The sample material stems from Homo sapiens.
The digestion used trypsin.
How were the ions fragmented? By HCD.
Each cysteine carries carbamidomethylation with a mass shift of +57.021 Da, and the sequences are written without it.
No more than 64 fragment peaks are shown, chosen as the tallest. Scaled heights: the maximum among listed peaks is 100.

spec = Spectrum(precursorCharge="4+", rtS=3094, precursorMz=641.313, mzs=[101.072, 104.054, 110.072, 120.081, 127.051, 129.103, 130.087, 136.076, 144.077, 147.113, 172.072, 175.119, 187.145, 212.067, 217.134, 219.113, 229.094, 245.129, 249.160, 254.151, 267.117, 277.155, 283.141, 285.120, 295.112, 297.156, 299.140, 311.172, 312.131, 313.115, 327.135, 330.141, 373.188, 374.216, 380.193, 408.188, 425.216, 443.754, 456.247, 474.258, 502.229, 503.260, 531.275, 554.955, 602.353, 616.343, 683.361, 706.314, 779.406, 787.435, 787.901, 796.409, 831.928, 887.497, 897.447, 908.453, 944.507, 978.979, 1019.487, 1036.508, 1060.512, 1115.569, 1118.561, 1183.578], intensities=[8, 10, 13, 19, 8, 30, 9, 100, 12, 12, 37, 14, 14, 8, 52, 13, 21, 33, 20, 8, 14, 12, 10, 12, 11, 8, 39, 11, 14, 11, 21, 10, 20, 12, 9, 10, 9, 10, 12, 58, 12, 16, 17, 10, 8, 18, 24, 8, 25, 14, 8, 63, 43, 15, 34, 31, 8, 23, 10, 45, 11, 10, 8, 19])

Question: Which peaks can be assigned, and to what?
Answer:
104.054,immonium M
110.072,immonium H
129.103,y1-H2O
130.087,y1-NH3
136.076,immonium Y
144.077,a2
147.113,y1
172.072,b2
212.067,b3-NH3
229.094,b3
249.160,internal LY-CO
267.117,internal YM-CO
277.155,internal LY
295.112,internal YM
299.140,internal YY-CO
312.131,b4-H2O
313.115,b4-NH3
327.135,internal YY
330.141,b4
380.193,internal EHL
425.216,b5-H2O
443.754,y8 2+
456.247,y4-H2O
474.258,y4
531.275,y14 3+
554.955,y15 3+
602.353,y5
683.361,y12 2+
706.314,internal PEHLND
787.435,y7
787.901,y14-NH3 2+
796.409,y14 2+
831.928,y15 2+
897.447,y16 2+
978.979,y17 2+
1060.512,y18 2+
1115.569,y10

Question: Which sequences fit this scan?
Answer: NGGTLYYMAPEHLNDVNAKPTEK [99%]

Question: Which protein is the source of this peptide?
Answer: Receptor-interacting serine/threonine-protein kinase 1 (RIPK1, Q13546), residues 186 to 208.

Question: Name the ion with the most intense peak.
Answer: The signal at m/z 136.076 is annotated immonium Y: the immonium ion of tyrosine.

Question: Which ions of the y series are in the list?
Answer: y1, y4, y5, y7, y8, y10, y12, y14, y15, y16, y17 and y18.